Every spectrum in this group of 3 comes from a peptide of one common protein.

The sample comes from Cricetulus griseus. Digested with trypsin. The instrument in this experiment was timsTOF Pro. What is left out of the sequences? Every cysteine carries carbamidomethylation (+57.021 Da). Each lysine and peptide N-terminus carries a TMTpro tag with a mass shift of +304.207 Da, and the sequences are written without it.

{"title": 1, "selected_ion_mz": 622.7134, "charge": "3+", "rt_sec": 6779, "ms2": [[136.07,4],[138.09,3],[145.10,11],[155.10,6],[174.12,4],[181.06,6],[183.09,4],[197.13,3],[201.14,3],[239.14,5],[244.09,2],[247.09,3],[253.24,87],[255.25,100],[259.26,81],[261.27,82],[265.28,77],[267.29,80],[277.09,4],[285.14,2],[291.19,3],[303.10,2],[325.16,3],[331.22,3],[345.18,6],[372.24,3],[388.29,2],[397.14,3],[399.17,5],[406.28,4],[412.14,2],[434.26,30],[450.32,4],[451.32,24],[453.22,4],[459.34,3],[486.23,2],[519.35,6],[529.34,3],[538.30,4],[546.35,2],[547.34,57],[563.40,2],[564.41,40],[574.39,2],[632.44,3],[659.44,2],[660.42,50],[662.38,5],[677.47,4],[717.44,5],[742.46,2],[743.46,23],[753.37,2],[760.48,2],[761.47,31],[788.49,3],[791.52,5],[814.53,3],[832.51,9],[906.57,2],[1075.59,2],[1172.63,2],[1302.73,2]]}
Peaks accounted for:
451.32 → y1 +K
564.41 → y2 +I
791.52 → y4 +NI
906.57 → y5 +D
434.26 → b1 +E
547.34 → b2 +I
660.42 → b3 +I
761.47 → b4 +T
832.51 → b5 +A
1075.59 → b7 +QD
1302.73 → b9 +NI
529.34 → b2-H2O
743.46 → b4-H2O
519.35 → a2
632.44 → a3
Rank 1: EIITAQDNIIK - very high, 99%

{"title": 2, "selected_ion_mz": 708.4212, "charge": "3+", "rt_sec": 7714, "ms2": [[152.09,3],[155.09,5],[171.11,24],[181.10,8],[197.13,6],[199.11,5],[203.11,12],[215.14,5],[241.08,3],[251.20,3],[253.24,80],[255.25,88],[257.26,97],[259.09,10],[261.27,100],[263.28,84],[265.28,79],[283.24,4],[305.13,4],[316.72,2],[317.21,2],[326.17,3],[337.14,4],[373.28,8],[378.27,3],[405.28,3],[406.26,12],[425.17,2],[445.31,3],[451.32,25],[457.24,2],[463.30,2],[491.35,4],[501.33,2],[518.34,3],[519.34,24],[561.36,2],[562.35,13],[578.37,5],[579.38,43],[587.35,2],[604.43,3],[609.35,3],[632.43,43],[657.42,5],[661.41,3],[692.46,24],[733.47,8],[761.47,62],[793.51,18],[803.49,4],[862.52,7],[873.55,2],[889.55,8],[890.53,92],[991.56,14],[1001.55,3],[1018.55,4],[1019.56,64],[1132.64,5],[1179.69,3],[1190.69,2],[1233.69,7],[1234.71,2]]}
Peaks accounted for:
451.32 → y1 +K
579.38 → y2 +Q
692.46 → y3 +I
793.51 → y4 +T
406.26 → b1 +T
519.34 → b2 +I
632.43 → b3 +L
761.47 → b4 +E
1019.56 → b6 +EE
1132.64 → b7 +I
1233.69 → b8 +T
562.35 → y2-NH3
501.33 → b2-H2O
1001.55 → b6-H2O
491.35 → a2
604.43 → a3
733.47 → a4
991.56 → a6
Rank 1: TILEEEITPTIQK - very high, 99%

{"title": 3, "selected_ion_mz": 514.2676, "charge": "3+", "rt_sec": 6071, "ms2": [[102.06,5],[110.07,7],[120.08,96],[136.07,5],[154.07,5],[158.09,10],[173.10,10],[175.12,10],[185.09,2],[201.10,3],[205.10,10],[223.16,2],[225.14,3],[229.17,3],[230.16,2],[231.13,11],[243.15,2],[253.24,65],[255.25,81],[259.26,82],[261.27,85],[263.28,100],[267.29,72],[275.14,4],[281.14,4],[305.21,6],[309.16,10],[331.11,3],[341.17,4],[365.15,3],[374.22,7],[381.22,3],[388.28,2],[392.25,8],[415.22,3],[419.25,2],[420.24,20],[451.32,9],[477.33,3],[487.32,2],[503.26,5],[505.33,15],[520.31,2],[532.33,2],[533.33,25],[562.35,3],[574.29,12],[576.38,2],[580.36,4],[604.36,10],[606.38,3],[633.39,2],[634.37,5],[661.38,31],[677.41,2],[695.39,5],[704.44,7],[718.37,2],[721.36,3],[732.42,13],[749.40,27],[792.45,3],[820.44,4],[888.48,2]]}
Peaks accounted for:
175.12 → y1 +R
374.22 → y3 +AQ
503.26 → y4 +E
574.29 → y5 +A
721.36 → y6 +F
392.25 → b1 +S
505.33 → b2 +L
634.37 → b3 +E
749.40 → b4 +D
820.44 → b5 +A
158.09 → y1-NH3
487.32 → b2-H2O
477.33 → a2
606.38 → a3
792.45 → a5
120.08 → Imm-F
305.21 → intact tag
Rank 1: SLEDAFAEAQR - very high, 99%

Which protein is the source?
Structural maintenance of chromosomes protein (Smc2, A0A9J7JAN7).

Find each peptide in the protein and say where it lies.
TILEEEITPTIQK (197-209), SLEDAFAEAQR (298-308), EIITAQDNIIK (880-890).

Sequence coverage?
The peptides include 35 of the 1191 residues of the protein (3%).